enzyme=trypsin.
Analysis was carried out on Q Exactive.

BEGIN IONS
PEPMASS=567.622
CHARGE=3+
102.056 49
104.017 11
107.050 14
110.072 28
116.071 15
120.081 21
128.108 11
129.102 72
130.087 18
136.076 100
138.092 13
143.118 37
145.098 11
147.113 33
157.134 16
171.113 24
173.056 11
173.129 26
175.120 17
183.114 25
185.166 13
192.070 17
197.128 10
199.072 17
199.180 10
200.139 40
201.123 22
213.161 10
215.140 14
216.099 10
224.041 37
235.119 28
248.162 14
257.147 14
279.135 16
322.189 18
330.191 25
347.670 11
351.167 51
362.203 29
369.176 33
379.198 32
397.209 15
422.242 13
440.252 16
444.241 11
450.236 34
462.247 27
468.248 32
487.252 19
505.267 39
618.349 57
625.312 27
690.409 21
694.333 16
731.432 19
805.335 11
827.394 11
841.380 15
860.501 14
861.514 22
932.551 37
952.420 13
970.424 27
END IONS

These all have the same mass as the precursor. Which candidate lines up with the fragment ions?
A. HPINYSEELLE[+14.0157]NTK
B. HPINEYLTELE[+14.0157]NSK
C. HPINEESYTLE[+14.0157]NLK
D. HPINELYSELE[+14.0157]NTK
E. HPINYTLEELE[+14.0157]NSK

HPINYSEELLE[+14.0157]NTK, option A. In terms of matched b and y ions, the counts are 11 for A, 3 for B, 5 for C, 7 for D and 4 for E.

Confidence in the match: fairly confident, 90%
Interpreted peaks:
102.056  immonium E
110.072  immonium H
116.071  y2-NH3++
129.102  y1-H2O
130.087  y1-NH3
136.076  immonium Y
147.113  y1
235.119  b2
248.162  y2
330.191  b3-H2O
347.670  b6-H2O++
362.203  y3
444.241  b4-H2O
462.247  b4
487.252  y4-H2O
505.267  y4
618.349  y5
625.312  b5
694.333  b6-H2O
731.432  y6
841.380  b7
952.420  b8-H2O
970.424  b8